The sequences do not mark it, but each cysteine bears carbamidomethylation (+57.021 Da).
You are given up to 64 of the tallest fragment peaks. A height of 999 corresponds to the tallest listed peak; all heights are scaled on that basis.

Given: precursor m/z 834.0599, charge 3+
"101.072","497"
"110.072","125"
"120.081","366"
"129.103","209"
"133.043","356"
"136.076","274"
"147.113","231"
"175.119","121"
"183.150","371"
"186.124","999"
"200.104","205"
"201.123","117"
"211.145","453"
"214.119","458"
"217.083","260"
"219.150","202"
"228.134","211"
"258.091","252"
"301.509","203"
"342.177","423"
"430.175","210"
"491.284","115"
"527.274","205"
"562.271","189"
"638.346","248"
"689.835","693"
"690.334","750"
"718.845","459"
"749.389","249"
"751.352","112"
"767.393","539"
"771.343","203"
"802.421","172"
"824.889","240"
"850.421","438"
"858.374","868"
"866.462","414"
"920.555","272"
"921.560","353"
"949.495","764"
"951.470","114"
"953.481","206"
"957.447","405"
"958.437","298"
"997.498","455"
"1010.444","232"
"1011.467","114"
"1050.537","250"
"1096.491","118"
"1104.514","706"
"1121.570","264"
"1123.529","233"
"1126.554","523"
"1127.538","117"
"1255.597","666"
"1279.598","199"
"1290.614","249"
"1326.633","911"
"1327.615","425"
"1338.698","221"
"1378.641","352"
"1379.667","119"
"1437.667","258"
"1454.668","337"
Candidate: GNLTHNNVCLSSVFVSEDGHWK
Certainty: 0.99
Could also be: none
Modifications: only the fixed ones
Formula: C108H162N32O35S
Intensity explained: 31%
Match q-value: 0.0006
Marked peaks:
"101.072","497" ?
"110.072","125" Imm-H
"120.081","366" Imm-F
"129.103","209" y1-H2O
"133.043","356" Imm-C(cam)
"136.076","274" ?
"147.113","231" y1
"175.119","121" ?
"183.150","371" ?
"186.124","999" ?
"200.104","205" ?
"201.123","117" ?
"211.145","453" ?
"214.119","458" ?
"217.083","260" ?
"219.150","202" ?
"228.134","211" ?
"258.091","252" ?
"301.509","203" ?
"342.177","423" ?
"430.175","210" ?
"491.284","115" ?
"527.274","205" y4
"562.271","189" b10++
"638.346","248" ?
"689.835","693" b13-H2O++
"690.334","750" b13-H2O++ iso1
"718.845","459" ?
"749.389","249" ?
"751.352","112" b7
"767.393","539" ?
"771.343","203" y6
"802.421","172" ?
"824.889","240" ?
"850.421","438" b8
"858.374","868" y7
"866.462","414" ?
"920.555","272" ?
"921.560","353" ?
"949.495","764" ?
"951.470","114" ?
"953.481","206" ?
"957.447","405" y8
"958.437","298" ?
"997.498","455" ?
"1010.444","232" b9
"1011.467","114" ?
"1050.537","250" ?
"1096.491","118" ?
"1104.514","706" y9
"1121.570","264" ?
"1123.529","233" b10
"1126.554","523" ?
"1127.538","117" ?
"1255.597","666" ?
"1279.598","199" b12-H2O
"1290.614","249" y11
"1326.633","911" ?
"1327.615","425" ?
"1338.698","221" ?
"1378.641","352" ?
"1379.667","119" ?
"1437.667","258" ?
"1454.668","337" ?

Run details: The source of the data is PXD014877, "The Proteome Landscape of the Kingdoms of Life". Experimental condition: organism: Gallus gallus; fraction: high-pH fraction 7. Enzyme: trypsin. Recorded with HCD fragmentation (instrument: Q Exactive).